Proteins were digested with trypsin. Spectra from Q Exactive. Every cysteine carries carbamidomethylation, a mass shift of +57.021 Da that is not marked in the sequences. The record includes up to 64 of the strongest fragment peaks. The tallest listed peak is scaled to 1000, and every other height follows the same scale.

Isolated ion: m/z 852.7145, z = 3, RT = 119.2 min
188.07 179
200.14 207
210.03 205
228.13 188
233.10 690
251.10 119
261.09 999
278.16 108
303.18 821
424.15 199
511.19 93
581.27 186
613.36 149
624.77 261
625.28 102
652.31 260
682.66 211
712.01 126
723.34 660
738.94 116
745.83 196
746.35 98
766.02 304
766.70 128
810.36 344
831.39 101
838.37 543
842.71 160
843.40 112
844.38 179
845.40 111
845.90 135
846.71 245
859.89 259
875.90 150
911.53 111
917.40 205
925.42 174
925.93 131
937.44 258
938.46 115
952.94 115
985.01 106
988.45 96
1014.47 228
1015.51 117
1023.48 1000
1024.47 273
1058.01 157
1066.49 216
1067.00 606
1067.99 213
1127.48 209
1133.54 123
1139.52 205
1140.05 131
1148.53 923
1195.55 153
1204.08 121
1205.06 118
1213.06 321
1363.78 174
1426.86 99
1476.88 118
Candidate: MEYSPVVFEKLEEVDAAYDAGR and a calcium ion in place of two protons (+37.947 Da), position not fixed by the fragments - high, 90%
Precursor neutral mass: 2555.122 Da
Annotation:
188.07 179 (none)
200.14 207 (none)
210.03 205 (none)
228.13 188 (none)
233.10 690 (a2)
251.10 119 (internal YS)
261.09 999 (b2)
278.16 108 (none)
303.18 821 (y3)
424.15 199 (b3)
511.19 93 (none)
581.27 186 (y5)
613.36 149 (none)
624.77 261 (b10++)
625.28 102 (none)
652.31 260 (y6)
682.66 211 (none)
712.01 126 (none)
723.34 660 (y7)
738.94 116 (none)
745.83 196 (b12++)
746.35 98 (none)
766.02 304 (y20+++)
766.70 128 (none)
810.36 344 (b13++)
831.39 101 (none)
838.37 543 (y8)
842.71 160 (none)
843.40 112 (none)
844.38 179 (none)
845.40 111 (none)
845.90 135 (none)
846.71 245 (precursor-H2O+++)
859.89 259 (b14++)
875.90 150 (none)
911.53 111 (none)
917.40 205 (b15++)
925.42 174 (y16++)
925.93 131 (none)
937.44 258 (y9)
938.46 115 (none)
952.94 115 (none)
985.01 106 (none)
988.45 96 (b17++)
1014.47 228 (y18-H2O++)
1015.51 117 (none)
1023.48 1000 (y18++)
1024.47 273 (none)
1058.01 157 (none)
1066.49 216 (y10)
1067.00 606 (y19++)
1067.99 213 (none)
1127.48 209 (b19++)
1133.54 123 (none)
1139.52 205 (y20-H2O++)
1140.05 131 (none)
1148.53 923 (y20++)
1195.55 153 (none)
1204.08 121 (none)
1205.06 118 (none)
1213.06 321 (y21++)
1363.78 174 (none)
1426.86 99 (none)
1476.88 118 (none)